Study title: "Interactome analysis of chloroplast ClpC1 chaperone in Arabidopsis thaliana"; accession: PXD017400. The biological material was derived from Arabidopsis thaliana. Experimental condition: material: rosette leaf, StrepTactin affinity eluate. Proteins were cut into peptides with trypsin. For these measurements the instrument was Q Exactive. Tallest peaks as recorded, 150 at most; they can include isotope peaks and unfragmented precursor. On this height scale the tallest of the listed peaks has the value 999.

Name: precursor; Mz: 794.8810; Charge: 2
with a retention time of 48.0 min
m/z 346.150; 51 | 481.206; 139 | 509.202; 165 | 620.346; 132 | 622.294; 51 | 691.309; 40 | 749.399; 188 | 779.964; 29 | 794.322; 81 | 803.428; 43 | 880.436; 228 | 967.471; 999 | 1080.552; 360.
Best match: [-17.0265]-QAYYLSMEFLQGR
Match confidence: probable
Monoisotopic mass: 1587.7392 Da
Precursor error: +5.2 ppm
Explained intensity: 92%
Measured neutral mass: 1587.747 Da
Residues whose order the peaks leave open: Q1-Y4, F9-R13
Labelled peaks: 481.206 [a4]; 509.202 [b4]; 620.346 [y5]; 622.294 [b5]; 691.309 [b6-H2O]; 749.399 [y6]; 880.436 [y7]; 967.471 [y8]; 1080.552 [y9]